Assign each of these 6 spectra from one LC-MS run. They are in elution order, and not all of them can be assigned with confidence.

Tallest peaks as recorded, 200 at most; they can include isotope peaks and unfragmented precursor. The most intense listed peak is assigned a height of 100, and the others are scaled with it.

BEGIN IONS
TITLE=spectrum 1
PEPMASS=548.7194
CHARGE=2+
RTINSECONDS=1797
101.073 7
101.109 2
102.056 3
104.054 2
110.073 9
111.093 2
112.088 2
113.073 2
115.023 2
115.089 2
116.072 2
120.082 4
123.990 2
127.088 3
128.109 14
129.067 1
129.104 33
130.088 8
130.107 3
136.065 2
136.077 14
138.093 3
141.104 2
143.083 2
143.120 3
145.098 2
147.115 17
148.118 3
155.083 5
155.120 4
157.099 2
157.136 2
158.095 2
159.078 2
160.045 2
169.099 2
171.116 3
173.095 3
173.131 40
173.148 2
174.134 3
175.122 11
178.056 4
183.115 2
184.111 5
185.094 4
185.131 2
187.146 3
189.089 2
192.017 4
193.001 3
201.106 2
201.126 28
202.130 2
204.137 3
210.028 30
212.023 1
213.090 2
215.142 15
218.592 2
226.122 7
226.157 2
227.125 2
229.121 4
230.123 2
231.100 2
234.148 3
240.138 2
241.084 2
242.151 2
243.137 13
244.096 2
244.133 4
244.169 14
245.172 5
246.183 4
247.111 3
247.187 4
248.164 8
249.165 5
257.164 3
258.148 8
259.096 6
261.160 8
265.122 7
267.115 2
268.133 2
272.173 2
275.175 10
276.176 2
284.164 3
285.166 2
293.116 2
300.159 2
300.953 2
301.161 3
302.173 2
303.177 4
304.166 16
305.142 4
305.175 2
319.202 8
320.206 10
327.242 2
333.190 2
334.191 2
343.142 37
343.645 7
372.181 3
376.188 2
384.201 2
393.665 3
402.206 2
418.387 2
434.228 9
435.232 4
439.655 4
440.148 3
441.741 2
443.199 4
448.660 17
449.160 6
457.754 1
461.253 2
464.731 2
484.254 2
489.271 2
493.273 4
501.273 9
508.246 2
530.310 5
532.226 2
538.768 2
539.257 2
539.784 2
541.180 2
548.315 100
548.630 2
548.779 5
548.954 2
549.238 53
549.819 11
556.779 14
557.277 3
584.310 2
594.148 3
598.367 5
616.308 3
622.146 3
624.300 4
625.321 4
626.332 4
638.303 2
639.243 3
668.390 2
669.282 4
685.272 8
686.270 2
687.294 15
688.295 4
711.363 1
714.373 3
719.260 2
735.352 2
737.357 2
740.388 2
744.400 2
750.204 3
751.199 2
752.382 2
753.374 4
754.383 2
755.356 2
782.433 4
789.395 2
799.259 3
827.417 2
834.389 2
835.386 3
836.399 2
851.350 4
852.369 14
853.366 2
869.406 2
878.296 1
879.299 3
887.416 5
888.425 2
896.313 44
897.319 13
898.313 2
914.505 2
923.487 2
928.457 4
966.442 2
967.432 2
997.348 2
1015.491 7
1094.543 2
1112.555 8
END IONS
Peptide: unassigned

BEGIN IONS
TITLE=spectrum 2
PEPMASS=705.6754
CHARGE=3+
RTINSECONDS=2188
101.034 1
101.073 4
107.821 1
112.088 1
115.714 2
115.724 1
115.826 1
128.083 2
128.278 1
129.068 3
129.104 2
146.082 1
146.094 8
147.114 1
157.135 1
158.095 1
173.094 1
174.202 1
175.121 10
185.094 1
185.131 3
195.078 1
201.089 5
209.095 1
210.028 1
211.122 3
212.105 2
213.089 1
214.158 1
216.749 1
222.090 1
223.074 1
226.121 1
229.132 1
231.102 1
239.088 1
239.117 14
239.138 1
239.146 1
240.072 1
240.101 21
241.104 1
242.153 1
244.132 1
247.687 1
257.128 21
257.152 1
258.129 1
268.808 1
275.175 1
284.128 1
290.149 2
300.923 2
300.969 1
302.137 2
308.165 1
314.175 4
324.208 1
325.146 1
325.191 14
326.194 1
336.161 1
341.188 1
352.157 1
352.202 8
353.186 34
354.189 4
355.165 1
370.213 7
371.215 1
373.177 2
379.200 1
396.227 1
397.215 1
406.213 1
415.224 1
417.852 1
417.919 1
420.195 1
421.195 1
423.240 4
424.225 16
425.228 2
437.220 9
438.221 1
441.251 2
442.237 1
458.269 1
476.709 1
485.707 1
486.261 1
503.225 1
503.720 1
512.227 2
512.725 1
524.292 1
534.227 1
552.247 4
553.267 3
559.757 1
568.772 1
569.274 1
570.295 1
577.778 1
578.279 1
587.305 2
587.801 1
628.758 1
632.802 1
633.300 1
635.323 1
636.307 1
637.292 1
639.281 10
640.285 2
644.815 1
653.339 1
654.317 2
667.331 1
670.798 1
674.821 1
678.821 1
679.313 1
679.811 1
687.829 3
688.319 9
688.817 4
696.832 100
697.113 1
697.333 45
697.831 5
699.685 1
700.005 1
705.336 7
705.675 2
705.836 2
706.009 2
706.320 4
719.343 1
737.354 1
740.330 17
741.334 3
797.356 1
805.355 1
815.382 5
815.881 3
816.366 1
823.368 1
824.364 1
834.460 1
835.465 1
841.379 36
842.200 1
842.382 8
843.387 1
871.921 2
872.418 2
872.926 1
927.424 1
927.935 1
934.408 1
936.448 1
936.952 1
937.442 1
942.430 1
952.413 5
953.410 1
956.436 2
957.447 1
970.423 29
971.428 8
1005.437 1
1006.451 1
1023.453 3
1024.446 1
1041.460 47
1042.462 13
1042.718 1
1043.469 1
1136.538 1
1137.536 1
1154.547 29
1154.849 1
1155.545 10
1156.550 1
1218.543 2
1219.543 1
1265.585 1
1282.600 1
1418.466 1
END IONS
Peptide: DKELPEDDVRNAEDDVQK (high, 85%)
Ions assigned: 815.382 = y14++, 101.073 = immonium Q, 815.881 = y14++ 13C, 129.104 = y1-H2O, 872.418 = y15++ 13C, 871.921 = y15++, 587.305 = y10++, 373.177 = b3, 705.675 = parent+++, 706.009 = parent+++ 13C, 936.448 = y16++, 486.261 = b4, 936.952 = y16++ 13C, 587.801 = y10++ 13C, 805.355 = b14-NH3++, 636.307 = y11-NH3++, 872.926 = y15++ 13C2, 226.121 = b2-H2O, 244.132 = b2, 147.114 = y1, 355.165 = b3-H2O, 275.175 = y2, 644.815 = y11++, 667.331 = y17+++, 458.269 = a4, 700.005 = parent-NH3+++, 112.088 = immonium R-NH3
Likely co-fragmented peptide: QQIAETTSDFDR (2+), giving 175.121 = y1, 257.128 = b2, 290.149 = y2, 370.213 = b3, 437.220 = y3, 441.251 = b4, 552.247 = y4, 570.295 = b5, 639.281 = y5, 740.330 = y6, 841.379 = y7, 970.423 = y8, 1041.460 = y9, 1154.547 = y10, 1282.600 = y11

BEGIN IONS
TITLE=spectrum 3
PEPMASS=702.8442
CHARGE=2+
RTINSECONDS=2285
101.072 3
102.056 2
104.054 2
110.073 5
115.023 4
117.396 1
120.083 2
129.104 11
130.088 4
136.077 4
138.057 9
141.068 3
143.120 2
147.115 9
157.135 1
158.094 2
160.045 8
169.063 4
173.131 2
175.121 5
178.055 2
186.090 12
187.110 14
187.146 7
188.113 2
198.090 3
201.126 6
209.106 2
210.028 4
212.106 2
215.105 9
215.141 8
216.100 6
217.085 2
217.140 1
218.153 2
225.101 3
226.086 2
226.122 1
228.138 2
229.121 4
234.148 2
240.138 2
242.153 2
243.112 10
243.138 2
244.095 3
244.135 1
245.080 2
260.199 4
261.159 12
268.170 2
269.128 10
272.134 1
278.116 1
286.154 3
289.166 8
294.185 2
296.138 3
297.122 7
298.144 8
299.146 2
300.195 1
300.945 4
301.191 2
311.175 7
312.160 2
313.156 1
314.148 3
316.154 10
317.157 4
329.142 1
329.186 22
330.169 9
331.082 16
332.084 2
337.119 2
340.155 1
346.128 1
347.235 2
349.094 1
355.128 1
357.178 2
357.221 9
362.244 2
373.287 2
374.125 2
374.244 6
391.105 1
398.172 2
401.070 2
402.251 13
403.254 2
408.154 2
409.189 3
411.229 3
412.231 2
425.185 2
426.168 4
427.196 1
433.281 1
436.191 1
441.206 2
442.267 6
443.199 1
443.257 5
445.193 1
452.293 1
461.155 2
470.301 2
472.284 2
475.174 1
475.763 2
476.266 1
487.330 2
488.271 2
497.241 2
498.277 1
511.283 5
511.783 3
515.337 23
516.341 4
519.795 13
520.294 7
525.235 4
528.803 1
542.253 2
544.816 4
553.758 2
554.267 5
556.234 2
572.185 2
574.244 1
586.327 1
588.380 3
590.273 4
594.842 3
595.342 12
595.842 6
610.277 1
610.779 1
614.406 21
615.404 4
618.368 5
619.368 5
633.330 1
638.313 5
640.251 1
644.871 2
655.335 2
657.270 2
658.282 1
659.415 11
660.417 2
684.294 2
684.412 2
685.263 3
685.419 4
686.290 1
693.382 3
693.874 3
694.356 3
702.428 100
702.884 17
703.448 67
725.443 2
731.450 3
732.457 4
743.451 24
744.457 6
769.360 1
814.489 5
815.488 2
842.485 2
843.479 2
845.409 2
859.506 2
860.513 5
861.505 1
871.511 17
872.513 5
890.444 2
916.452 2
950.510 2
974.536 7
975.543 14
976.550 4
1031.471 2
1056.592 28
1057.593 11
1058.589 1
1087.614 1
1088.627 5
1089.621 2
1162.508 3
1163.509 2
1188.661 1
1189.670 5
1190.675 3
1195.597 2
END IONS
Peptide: no reliable match

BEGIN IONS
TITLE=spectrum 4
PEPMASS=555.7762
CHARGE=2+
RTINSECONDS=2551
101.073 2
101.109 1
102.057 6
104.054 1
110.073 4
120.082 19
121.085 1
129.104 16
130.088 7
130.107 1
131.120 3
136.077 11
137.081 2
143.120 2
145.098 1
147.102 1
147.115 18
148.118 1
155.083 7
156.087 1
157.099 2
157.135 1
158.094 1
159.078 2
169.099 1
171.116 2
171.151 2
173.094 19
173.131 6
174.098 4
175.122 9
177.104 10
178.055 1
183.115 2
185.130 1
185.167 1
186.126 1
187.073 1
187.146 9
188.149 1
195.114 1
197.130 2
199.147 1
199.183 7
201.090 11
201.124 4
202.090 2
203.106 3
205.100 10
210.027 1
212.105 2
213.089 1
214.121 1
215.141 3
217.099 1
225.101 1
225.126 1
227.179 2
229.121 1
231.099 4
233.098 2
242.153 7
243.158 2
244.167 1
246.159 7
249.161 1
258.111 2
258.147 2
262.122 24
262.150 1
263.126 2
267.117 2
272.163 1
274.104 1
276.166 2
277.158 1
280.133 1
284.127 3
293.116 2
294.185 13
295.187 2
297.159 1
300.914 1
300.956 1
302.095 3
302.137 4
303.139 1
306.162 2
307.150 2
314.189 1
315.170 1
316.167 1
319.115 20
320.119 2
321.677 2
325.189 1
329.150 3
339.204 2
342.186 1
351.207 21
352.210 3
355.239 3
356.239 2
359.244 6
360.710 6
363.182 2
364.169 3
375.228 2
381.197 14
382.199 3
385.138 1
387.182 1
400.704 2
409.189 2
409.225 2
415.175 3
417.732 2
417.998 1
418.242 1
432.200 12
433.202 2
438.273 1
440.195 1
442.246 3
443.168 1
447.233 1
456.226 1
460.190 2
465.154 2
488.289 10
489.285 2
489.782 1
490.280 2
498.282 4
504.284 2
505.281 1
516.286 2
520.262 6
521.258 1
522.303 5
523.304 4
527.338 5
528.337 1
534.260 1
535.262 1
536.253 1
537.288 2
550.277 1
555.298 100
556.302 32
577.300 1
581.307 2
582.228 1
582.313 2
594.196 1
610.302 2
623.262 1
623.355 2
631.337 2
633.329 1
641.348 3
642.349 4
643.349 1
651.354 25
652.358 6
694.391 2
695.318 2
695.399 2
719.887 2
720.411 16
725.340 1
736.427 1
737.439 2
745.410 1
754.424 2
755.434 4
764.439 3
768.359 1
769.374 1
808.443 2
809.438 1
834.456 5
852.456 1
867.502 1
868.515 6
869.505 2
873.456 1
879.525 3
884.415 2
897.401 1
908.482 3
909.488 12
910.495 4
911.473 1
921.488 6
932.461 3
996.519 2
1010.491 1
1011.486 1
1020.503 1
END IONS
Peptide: no peptide assigned

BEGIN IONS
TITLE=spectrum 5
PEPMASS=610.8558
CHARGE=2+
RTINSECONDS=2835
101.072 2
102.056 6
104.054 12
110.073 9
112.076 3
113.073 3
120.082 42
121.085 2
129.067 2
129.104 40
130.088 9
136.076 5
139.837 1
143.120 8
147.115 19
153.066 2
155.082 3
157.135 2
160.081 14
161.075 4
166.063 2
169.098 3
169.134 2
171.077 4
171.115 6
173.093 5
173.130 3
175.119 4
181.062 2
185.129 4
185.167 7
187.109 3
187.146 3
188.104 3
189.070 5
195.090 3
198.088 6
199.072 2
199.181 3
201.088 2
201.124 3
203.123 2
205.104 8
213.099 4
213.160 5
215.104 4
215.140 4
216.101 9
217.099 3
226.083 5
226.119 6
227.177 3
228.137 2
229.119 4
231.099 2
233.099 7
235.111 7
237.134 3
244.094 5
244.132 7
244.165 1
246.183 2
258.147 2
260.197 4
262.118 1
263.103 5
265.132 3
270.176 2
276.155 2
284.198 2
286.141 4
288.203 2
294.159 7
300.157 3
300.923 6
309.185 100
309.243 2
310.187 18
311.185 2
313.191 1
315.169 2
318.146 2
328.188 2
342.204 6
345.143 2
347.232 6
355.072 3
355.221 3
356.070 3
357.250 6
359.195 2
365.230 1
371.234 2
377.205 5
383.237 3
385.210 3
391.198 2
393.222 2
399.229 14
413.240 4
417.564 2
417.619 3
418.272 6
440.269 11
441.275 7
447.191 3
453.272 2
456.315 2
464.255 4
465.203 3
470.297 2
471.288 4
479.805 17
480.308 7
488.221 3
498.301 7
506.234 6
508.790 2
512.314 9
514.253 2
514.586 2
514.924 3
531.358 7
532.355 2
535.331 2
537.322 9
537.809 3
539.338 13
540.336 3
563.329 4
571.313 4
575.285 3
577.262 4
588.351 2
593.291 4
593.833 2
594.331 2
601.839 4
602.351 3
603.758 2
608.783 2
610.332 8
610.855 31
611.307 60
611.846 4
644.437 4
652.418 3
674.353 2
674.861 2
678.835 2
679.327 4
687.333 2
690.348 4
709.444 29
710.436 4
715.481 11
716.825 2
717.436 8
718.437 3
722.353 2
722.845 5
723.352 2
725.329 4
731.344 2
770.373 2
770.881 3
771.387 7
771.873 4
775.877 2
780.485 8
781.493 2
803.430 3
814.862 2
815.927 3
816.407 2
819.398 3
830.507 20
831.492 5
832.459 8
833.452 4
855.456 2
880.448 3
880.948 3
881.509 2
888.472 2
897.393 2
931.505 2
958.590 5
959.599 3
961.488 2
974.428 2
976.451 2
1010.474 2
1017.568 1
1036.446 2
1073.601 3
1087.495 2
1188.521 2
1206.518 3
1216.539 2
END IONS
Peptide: GVIEQYLATVK (very low, 25%); FDGILSGGITIK (very low, 5%)
The evidence is split between these peptides.
Ions assigned (first sequence): 129.104 = a2, 610.855 = parent++, 147.115 = y1, 399.229 = b4, 130.088 = y1-NH3, 531.358 = y5, 418.272 = y4, 347.232 = y3, 102.056 = immonium E, 136.076 = immonium Y, 690.348 = b6, 246.183 = y2, 101.072 = immonium Q, 371.234 = a4
Likely co-fragmented peptide: MTNESLYHTEIENTAGLVGHVK (4+), giving 233.099 = b2, 440.269 = y4, 539.338 = y5, 652.418 = y6, 709.444 = y7, 780.485 = y8, 1206.518 = b10

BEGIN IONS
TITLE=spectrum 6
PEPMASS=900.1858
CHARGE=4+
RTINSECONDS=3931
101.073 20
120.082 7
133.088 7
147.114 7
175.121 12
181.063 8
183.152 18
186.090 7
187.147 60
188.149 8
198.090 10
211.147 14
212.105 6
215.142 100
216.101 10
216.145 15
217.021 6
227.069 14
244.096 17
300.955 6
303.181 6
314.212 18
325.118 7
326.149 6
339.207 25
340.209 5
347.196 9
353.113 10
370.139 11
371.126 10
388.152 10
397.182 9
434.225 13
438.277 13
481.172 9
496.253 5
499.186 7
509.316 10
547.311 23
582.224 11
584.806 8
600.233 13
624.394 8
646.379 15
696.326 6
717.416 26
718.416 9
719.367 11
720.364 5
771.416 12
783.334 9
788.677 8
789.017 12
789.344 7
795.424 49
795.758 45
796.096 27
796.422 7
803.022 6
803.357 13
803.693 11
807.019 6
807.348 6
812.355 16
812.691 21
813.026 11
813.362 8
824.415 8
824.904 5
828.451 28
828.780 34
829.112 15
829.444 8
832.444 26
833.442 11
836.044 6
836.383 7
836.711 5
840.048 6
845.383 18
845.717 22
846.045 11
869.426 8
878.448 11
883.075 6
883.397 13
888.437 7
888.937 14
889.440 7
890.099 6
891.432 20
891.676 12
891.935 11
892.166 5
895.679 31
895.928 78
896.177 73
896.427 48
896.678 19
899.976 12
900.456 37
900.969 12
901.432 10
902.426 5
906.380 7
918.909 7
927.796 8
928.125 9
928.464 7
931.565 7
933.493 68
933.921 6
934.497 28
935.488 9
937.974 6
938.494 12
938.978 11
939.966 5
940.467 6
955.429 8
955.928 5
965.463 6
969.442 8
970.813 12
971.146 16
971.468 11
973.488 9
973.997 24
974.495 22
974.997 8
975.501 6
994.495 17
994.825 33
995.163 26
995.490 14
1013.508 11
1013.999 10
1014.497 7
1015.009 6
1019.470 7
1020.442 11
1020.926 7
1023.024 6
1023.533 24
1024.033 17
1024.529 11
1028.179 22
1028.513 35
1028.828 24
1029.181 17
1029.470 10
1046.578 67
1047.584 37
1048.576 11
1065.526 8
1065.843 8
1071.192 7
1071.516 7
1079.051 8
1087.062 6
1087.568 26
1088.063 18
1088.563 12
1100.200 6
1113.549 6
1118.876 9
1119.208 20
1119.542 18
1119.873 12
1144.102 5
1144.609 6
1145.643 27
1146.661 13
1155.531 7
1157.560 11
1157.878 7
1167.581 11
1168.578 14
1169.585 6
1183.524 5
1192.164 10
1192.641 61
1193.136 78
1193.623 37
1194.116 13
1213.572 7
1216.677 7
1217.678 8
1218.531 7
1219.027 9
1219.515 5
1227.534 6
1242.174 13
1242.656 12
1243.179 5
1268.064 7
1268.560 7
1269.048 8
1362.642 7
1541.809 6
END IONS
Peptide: no reliable match

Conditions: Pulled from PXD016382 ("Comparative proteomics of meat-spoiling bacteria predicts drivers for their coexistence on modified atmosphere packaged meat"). Conditions of this sample: material: bacterial cells; medium: meat simulation medium; time: exponential growth phase. Digested with trypsin. Peptides were fragmented with HCD and the spectra were recorded on Q Exactive HF-X.